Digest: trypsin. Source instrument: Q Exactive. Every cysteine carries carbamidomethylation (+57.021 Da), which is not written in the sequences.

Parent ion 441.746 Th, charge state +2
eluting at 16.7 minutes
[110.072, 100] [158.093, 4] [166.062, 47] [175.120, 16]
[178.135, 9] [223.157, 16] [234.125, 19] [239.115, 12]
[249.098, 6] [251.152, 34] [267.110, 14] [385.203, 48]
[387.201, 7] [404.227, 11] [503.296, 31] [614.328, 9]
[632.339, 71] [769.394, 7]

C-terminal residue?
R = arginine.

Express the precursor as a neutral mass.
In daltons, 881.477, from (m/z − 1.00728) × 2.

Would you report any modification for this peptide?
Modifications to report: none.

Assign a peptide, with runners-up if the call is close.
IHEVTQR
Confidence: 99%

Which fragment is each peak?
{"y1": 175.12, "y3": 404.23, "y4": 503.30, "y5": 632.34, "y6": 769.39, "y6++": 385.20, "b2": 251.15, "y1-NH3": 158.09, "y3-NH3": 387.20, "y5-H2O": 614.33, "a2": 223.16, "int. HE-CO": 239.12, "int. HE-H2O": 249.10, "int. HE": 267.11, "Imm-H": 110.07}

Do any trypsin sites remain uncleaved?
No, none.